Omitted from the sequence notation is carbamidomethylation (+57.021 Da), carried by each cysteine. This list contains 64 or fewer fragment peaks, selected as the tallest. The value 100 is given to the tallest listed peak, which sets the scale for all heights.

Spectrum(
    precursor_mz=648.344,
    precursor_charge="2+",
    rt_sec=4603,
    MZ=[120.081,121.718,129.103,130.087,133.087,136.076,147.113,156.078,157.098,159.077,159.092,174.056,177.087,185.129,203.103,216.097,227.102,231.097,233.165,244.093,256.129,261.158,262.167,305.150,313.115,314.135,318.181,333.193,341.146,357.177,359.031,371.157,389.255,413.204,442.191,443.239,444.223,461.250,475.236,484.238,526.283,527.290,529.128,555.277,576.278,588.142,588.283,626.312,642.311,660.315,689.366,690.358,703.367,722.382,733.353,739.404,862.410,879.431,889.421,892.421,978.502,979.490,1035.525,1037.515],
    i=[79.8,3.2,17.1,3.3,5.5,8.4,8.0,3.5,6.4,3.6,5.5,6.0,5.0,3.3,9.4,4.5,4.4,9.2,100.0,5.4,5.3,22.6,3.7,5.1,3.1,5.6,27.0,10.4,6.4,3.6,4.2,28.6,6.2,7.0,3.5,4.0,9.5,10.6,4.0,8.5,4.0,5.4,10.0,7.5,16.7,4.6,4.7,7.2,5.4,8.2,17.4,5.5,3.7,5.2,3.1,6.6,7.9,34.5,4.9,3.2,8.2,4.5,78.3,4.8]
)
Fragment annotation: Imm-F 120.081, y1-H2O 129.103, y1-NH3 130.087, y1 147.113, int. GV 157.098, Imm-W 159.092, int. DQ-CO 216.097, a2 233.165, int. DQ 244.093, b2 261.158, b3 318.181, y2 333.193, int. LDQ 357.177, y3-H2O 443.239, y3-NH3 444.223, y3 461.250, y4 576.278, y5 689.366, y6-NH3 862.410, y6 879.431, y7 978.502, y8 1035.525
Best match: FIGVW[+3.9949]LDQWK, probability 90%
Calculated monoisotopic mass: 1294.6710 Da; Intensity explained: 66%; Bonds covered: 8 of 9; Taxon: Aspergillus oryzae; Precursor neutral mass: 1294.673 Da; Stretches of unproven order: F1-I2

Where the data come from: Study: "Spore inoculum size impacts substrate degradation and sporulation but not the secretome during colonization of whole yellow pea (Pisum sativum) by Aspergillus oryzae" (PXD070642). Species listed for the study: Lathyrus oleraceus and Aspergillus oryzae RIB40. Sample details: material: aqueous extract of colonized pea; time: 7 days; medium: whole yellow pea (solid-state fermentation). Enzymatic digestion was performed using trypsin. Mass spectrometer: Orbitrap Exploris 480.